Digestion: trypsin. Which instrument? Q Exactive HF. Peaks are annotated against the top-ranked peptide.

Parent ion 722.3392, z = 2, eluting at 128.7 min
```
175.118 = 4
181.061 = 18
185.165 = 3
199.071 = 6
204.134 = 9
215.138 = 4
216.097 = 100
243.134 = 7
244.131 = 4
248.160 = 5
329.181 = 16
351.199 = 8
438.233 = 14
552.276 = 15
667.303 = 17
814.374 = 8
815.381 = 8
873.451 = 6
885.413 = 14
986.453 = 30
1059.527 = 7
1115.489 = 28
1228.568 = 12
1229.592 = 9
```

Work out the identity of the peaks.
{"b2-NH3": 199.07, "y2": 204.13, "internal-IE-CO": 215.14, "b2": 216.10, "internal-IE": 243.13, "b3": 329.18, "y3": 351.20, "y4": 438.23, "y5": 552.28, "y6": 667.30, "y7": 814.37, "y8": 885.41, "y9": 986.45, "y10": 1115.49}

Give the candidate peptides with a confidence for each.
SQIETAFDNSFGK (0.99)

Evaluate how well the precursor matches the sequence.
m/z (calc) = 722.3412; error = -2.7 ppm.

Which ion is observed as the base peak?
Ion: b2. m/z: 216.097. Corresponds to the first 2 residues (SQ), charge 1+.

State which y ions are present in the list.
y2, y3, y4, y5, y6, y7, y8, y9 and y10.